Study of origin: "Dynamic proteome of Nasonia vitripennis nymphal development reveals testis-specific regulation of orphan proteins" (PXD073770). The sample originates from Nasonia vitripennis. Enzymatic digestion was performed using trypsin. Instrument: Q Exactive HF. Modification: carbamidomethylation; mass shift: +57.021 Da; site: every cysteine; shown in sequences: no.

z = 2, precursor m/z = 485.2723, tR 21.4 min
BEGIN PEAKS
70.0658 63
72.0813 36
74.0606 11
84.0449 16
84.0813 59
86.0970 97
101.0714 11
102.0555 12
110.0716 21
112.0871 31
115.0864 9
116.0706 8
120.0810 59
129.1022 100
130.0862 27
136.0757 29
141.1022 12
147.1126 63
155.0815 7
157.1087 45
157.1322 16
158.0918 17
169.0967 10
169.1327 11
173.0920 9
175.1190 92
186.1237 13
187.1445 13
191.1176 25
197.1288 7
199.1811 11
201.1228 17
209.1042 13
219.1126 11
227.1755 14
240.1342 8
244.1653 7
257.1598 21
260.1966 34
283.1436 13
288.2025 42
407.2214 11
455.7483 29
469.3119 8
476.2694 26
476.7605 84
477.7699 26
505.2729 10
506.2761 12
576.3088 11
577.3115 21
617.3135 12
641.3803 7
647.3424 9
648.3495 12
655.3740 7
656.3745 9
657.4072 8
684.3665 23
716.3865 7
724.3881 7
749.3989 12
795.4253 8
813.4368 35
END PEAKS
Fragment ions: 175.12: y1, 617.31: y5, 716.39: y6, 813.44: y7, 407.22: y7++, 724.39: b6, 795.43: b7, 157.11: y1-H2O, 158.09: y1-NH3, 476.27: p-H2O++, 476.76: p-NH3++, 70.07: immonium P, 72.08: immonium V, 112.09: immonium R-NH3
Top candidate: RPVWANAR
Certainty: high
Close rivals: none
Mods: none | Molecular formula: C43H68N16O10 | Theoretical neutral mass: 968.5304 Da | Mass error: -0.4 ppm | Intensity explained: 31% | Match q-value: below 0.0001